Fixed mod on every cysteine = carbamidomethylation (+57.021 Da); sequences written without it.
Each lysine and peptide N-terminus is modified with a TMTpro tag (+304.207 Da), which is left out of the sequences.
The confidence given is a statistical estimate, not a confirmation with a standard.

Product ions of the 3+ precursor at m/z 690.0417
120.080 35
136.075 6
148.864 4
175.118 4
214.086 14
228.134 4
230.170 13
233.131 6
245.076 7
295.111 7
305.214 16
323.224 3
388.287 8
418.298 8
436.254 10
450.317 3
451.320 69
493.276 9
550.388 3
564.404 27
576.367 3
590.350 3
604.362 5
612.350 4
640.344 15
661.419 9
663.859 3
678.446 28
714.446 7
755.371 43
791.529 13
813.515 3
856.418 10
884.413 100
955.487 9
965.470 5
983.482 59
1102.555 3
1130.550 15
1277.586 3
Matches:
1. MGFDEVFM[Oxidation]INLK (prob. 0.99)
Theoretical neutral mass: 2067.1030 Da; Precursor mass error: +0.1 ppm; Backbone bonds with an ion: 11 of 11; From protein: Procollagen galactosyltransferase 1 (Colgalt1, Q8K297); Species: Mus musculus
Assigned peaks:
b5 884.413
y1 451.320
b6 983.482
b4 755.371
F immonium 120.080
y3 678.446
y2 564.404
cleaved tag 305.214
b7 1130.550
b3 640.344
y4 791.529
b1 436.254
a5 856.418
y3-NH3 661.419
a6 955.487
b2 493.276
internal DE 245.076
internal FM[Oxidation] 295.111
b6-H2O 965.470
internal IN 228.134
a3 612.350
b8 1277.586
a7 1102.555

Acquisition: Sampled organism(s): Mus musculus. Recorded for this sample: material: chondrocytes; extract: total protein (unenriched); fraction: 04. Proteolytic enzyme: trypsin. Spectrometer: Orbitrap Fusion Lumos.